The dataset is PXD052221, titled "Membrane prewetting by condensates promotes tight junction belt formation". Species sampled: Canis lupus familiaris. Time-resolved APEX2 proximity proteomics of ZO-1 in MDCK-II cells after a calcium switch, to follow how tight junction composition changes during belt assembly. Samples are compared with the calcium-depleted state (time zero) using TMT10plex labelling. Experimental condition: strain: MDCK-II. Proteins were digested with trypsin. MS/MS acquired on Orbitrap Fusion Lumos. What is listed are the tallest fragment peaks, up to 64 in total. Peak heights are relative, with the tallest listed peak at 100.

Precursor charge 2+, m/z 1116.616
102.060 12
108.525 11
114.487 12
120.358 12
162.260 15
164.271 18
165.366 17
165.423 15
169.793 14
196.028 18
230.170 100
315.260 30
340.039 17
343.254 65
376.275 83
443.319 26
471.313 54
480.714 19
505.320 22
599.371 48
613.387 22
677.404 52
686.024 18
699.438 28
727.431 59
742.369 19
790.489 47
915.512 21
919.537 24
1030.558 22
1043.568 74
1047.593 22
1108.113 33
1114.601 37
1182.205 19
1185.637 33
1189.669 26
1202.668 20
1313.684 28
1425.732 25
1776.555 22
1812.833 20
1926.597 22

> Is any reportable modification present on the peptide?
Yes. Reportable: a TMT 6/10/11-plex tag on the N-terminus and a TMT 6/10/11-plex tag on K16.

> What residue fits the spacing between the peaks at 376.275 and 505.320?
A residue mass of 129.043, that of glutamate (E), matches the observed gap of 129.045.

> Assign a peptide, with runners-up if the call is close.
(+229.16)-LQQQSTQAAQELTAEK(+229.16) (prob. 0.99)

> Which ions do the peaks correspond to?
230.17 intact tag
315.26 a1
343.25 b1
376.28 y1
443.32 a2
471.31 b2
505.32 y2
599.37 b3
677.40 y4
699.44 a4
727.43 b4
790.49 y5
915.51 b6
919.54 y6
1030.56 y7-NH3
1043.57 b7
1047.59 y7
1108.11 precursor-NH3²⁺
1114.60 b8
1185.64 b9
1189.67 y9
1425.73 b11-NH3

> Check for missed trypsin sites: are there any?
It has none.